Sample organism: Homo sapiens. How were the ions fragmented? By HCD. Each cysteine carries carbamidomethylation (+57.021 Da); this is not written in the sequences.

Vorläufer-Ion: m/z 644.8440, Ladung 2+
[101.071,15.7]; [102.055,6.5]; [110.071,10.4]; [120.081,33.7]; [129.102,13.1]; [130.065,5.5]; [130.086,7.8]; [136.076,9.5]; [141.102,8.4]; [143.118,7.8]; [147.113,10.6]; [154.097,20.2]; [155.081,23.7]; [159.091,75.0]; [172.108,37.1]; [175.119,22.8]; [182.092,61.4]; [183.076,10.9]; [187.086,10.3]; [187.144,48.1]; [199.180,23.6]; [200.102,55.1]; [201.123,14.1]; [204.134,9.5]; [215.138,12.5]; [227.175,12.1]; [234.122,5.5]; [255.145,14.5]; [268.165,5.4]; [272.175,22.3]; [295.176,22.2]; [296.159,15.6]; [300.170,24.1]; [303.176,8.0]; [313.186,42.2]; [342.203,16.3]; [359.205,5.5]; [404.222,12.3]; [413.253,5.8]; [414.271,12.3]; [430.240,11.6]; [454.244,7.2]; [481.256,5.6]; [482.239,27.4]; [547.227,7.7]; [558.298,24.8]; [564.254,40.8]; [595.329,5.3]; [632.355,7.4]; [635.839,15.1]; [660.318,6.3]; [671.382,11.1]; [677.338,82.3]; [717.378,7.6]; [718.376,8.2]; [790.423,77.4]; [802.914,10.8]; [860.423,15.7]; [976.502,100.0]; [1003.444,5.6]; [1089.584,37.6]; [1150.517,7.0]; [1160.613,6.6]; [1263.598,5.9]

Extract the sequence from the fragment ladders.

Since the precursor at m/z 644.8440 has charge 2+, its neutral mass is 1287.673 Da.

y ladder (C-terminus first), start = water + proton (19.018):
y1 175.119: +156.101 = R
y 303.176: +128.057 = perhaps Q, or A + G (order unknown)
y 404.222: +101.046 = T
y 564.254: +160.032 = C(+57.02)
y 677.338: +113.084 = L/I
y 790.423: +113.085 = L/I
y 976.502: +186.079 = W
y 1089.584: +113.082 = L/I
y 1160.613: +71.029 = A
Going from the last y ion to the whole peptide (MH+): 128.07 = Q

b series, read from the N-terminus, beginning at a proton (1.007):
b2 200.102: +199.095 = perhaps A + Q (order unknown)
b3 313.186: +113.084 = L/I

That gives QALWLLCT(128.057 Da)R; these steps do not settle the rest. L = Leu or Ile.

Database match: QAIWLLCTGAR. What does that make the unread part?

128.057: GA, 128.059 by calculation
The whole peptide comes to 1287.676 Da, against 1287.673 measured.

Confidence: 99%
Assigned peaks: y8 976.502; y6 677.338; y7 790.423; immonium W 159.091; b2-H2O 182.092; b2 200.102; b3 313.186; y5 564.254; y9 1089.584; a2 172.108; b4-NH3 482.239; internal IW 300.170; internal LL-CO 199.180; y1 175.119; internal IW-CO 272.175; b3-H2O 295.176; a1 101.071; b3-NH3 296.159; p-H2O 2+ 635.839; y4 404.222; internal LL 227.175; b2-NH3 183.076; y3 303.176; y5-NH3 547.227; y10 1160.613; y6-NH3 660.318; internal IWL 413.253; b4-H2O 481.256
Apparently also in the isolation window: TLDSWRDEFLIQASPR (3+, m/z 645.33): b2 215.138; y3 359.205; y4 430.240; y5 558.298; y6 671.382; b8 1003.444; b9 1150.517; b10 1263.598